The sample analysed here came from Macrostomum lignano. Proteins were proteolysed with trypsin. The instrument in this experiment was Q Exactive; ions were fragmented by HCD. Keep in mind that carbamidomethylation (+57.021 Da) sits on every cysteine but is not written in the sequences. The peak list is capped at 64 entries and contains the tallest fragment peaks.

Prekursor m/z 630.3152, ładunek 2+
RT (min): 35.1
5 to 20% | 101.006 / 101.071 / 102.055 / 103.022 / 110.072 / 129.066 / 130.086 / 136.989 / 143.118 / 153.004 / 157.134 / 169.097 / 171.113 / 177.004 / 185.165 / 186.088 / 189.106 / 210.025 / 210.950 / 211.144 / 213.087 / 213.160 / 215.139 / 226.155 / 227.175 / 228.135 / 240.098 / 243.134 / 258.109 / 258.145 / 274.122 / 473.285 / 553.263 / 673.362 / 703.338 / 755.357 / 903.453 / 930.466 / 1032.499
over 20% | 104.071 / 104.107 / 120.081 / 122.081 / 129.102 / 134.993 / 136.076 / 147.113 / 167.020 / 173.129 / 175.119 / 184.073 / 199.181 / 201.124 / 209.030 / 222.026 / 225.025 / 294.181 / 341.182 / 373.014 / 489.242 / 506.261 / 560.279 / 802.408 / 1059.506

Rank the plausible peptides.
TVEQELAAAGDR
Match confidence: confident, 99%
Runners-up: none close

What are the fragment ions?
Imm-Q at 101.071; Imm-E at 102.055; a2 at 173.129; y1 at 175.119; b2 at 201.124; y5 at 489.242; y6 at 560.279; y7 at 673.362; y8 at 802.408; y9 at 930.466; y10 at 1059.506

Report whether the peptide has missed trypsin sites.
No, none.